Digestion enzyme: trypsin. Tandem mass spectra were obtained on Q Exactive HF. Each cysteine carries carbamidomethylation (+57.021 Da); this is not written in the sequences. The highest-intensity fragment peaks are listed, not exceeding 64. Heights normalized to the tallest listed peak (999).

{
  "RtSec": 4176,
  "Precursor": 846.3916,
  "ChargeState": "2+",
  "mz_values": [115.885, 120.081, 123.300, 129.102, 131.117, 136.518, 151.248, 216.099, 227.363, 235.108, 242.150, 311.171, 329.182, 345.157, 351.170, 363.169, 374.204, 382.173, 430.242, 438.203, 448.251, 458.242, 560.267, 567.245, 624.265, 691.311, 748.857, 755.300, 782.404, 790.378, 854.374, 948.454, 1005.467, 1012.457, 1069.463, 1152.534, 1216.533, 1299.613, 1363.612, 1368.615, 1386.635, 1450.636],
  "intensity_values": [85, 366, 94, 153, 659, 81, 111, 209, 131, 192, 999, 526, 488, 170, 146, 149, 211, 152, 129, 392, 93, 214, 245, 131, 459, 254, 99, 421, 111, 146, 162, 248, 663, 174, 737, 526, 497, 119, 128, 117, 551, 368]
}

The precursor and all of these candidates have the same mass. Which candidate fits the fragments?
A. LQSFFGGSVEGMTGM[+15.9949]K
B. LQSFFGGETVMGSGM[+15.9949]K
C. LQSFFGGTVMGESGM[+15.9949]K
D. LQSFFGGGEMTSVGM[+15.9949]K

The answer is LQSFFGGTVMGESGM[+15.9949]K, option C. Number of matched b and y ions: 8 for A, 9 for B, 13 for C and 8 for D.

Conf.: 0.99
Peaks accounted for: 351.170: y3, 438.203: y4, 567.245: y5, 624.265: y6, 755.300: y7, 854.374: y8, 1012.457: y10, 1069.463: y11, 1216.533: y12, 1363.612: y13, 1450.636: y14, 242.150: b2, 329.182: b3, 129.102: y1-H2O, 374.204: y4-CH4SO, 560.267: y6-CH4SO, 691.311: y7-CH4SO, 790.378: y8-CH4SO, 1005.467: y11-CH4SO, 1152.534: y12-CH4SO, 1299.613: y13-CH4SO, 1386.635: y14-CH4SO, 311.171: b3-H2O, 458.242: b4-H2O, 216.099: int(QS), 235.108: int(SF), 345.157: int(QSF-H2O), 363.169: int(QSF), 120.081: F immonium